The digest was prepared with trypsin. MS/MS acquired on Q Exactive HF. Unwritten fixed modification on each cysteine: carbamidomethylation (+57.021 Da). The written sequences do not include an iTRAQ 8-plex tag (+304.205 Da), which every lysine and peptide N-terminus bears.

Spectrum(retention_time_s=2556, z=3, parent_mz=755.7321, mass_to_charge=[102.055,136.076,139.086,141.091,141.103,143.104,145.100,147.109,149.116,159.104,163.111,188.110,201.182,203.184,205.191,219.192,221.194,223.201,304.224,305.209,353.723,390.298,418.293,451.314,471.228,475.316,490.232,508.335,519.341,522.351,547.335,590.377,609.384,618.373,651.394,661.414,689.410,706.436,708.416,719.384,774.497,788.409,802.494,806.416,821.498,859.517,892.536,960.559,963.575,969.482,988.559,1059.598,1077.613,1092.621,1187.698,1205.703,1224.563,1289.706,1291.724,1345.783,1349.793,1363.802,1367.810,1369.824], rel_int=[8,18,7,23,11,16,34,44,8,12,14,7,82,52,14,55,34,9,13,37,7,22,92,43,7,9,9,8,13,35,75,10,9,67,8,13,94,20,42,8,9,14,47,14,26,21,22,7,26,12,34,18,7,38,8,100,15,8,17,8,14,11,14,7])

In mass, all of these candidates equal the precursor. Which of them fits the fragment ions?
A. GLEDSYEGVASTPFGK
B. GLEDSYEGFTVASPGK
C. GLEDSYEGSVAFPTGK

(C)

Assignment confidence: 98%
Assigned peaks: E immonium (102.055), Y immonium (136.076), cleaved tag (305.209), y4^2 (353.723), y1 (451.314), b2 (475.316), y2 (508.335), y3 (609.384), y4-17 (689.410), y4 (706.436), b4 (719.384), b5-18 (788.409), b5 (806.416), b6 (969.482), y8-18 (1092.621), b9-18 (1224.563)
Probable second peptide in the scan: LEAALGEAK, charge 2, m/z 755.46; its peaks: y2 (522.351), b2 (547.335), b3 (618.373), y3 (651.394), y4 (708.416), b5 (802.494), y5 (821.498), b6 (859.517), y6 (892.536), y7 (963.575), b7 (988.559), b8 (1059.598)